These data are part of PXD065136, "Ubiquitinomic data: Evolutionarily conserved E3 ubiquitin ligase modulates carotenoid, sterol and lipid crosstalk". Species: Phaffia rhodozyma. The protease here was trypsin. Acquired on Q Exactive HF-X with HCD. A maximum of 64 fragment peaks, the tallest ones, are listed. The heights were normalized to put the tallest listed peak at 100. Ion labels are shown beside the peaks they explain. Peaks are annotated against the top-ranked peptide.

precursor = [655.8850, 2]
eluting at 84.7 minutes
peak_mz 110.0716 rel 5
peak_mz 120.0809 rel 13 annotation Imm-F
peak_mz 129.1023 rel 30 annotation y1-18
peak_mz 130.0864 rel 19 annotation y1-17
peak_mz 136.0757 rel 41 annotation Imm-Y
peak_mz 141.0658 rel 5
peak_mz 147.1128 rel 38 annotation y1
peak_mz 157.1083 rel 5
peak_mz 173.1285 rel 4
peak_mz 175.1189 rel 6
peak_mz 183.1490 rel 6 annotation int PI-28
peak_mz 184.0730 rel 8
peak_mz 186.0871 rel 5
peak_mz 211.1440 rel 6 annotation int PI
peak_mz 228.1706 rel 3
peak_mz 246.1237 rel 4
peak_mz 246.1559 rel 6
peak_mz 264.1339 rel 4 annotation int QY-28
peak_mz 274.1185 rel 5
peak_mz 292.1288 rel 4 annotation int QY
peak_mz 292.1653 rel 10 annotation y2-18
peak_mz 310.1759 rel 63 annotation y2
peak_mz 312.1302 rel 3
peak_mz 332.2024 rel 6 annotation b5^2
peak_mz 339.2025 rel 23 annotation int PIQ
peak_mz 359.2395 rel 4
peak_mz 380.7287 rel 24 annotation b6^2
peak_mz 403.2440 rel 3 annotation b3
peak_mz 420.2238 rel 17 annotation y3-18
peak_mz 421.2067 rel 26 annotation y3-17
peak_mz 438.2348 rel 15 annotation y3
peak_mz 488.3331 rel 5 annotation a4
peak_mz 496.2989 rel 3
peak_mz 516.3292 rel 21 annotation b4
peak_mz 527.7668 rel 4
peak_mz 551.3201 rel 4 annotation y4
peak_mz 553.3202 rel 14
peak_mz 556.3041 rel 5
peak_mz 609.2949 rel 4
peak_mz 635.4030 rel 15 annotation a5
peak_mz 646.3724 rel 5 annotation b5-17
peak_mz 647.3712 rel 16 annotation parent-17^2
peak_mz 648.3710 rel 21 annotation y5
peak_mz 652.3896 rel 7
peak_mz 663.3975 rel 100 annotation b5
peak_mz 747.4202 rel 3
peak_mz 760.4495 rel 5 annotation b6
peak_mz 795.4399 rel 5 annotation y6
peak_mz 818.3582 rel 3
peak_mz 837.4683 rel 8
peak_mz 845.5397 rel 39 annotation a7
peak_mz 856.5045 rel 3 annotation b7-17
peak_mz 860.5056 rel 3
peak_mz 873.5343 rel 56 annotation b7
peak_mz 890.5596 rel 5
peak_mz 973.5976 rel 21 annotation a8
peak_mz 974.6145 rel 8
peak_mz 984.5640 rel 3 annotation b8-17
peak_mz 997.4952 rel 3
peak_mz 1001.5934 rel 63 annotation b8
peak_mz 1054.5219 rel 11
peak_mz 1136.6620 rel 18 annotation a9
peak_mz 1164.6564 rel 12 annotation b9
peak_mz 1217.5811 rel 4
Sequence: RFVLFPIQYK, high, 99%
Monoisotopic mass: 1309.7547 Da; Matched intensity: 83%; Bond coverage: 7 of 9; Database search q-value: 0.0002; Organism: Phaffia rhodozyma; Neutral mass: 1309.755 Da; Order not fixed by the main ion series: R1-V3
Likely interfering peptide: GGAGSGGGSC[Carbamidomethyl]YGC[Carbamidomethyl]GQVGHLAR (3+), giving 175.12 y1, 186.09 b3, 246.16 y2, 359.24 y3, 496.30 y4, 553.32 y5, 652.39 y6, 837.47 y8, 997.50 y9, 1054.52 y10, 1217.58 y11